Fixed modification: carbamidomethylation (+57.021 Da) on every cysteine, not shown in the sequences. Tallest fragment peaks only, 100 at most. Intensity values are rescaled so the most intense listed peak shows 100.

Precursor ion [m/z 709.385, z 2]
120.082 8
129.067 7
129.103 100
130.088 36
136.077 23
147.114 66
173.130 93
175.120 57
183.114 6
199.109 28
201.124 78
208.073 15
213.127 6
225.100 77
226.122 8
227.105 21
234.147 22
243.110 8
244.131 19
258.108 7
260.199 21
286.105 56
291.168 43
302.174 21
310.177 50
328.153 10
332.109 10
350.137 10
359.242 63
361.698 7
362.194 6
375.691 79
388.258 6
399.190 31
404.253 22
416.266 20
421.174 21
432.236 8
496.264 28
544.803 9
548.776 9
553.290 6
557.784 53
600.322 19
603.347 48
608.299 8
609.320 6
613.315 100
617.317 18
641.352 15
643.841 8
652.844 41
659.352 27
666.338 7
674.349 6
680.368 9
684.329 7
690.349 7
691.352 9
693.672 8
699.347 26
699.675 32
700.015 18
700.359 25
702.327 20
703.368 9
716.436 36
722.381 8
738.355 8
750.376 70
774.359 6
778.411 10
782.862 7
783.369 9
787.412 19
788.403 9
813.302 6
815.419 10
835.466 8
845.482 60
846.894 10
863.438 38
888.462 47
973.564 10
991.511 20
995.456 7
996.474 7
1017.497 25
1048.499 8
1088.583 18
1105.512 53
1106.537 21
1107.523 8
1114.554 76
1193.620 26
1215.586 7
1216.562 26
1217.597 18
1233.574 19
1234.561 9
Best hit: LSEDKELSQQLK
How sure: very high, 99%
Other candidates: none found
Share of listed intensity explained: 30%
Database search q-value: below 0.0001
Neutral mass: 1416.755 Da
Order taken from the database: S8-Q9
Matched peaks:
ion	m/z
y1	147.11
y2	260.20
y3	388.26
y5	603.35
y6	716.44
y7	845.48
y8	973.56
y9	1088.58
y9²⁺	544.80
y10²⁺	609.32
y11²⁺	652.84
b2	201.12
b6	702.33
b7	815.42
y1-H2O	129.10
y1-NH3	130.09
y10-H2O²⁺	600.32
y11-H2O²⁺	643.84
b2-H2O	183.11
b6-H2O	684.33
a2	173.13
a3	302.17
internal SED	332.11

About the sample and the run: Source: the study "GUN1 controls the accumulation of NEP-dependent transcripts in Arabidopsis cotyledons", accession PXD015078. organism=Arabidopsis thaliana. Cleavage enzyme: trypsin. Run on Q Exactive.